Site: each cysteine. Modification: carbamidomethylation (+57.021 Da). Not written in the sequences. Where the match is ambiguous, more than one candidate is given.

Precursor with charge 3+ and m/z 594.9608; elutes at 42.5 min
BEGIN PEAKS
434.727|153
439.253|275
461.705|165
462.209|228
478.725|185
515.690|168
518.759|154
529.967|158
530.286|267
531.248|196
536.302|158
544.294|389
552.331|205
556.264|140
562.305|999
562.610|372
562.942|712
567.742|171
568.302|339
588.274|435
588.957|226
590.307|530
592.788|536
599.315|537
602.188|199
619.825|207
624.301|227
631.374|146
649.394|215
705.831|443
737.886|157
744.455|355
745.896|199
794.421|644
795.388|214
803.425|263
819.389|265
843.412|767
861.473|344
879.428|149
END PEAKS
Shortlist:
#1 PPDLLIPDRS[+79.9663]PEPTR: very high, 98%
Modified residues: phosphorylation on S10; Formula: C75H124N21O27P; Error: -6.0 ppm; Matched intensity: 58%; Protein: Peptidyl-prolyl cis-trans isomerase-like 4 (PPIL4, Q8WUA2); Organism: Homo sapiens; Observed mass: 1781.861 Da
Peaks accounted for: 439.253 = int(PDLL), 461.705 = y7^2, 518.759 = y9-H3PO4^2, 536.302 = b5, 562.305 = precursor-H3PO4^3, 562.610 = y14^3, 562.942 = y14^3 13C, 567.742 = y9^2, 588.957 = precursor-H2O^3, 592.788 = b10^2, 599.315 = y5, 624.301 = y10^2, 631.374 = b6-H2O, 649.394 = b6, 705.831 = b12^2, 745.896 = y13-H3PO4^2, 794.421 = y14-H3PO4^2, 843.412 = y14^2, 861.473 = b8

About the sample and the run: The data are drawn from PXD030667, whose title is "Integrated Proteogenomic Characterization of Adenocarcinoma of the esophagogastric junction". This one is from Homo sapiens. Proteins were cut into peptides with trypsin. Instrument of acquisition: autoflex.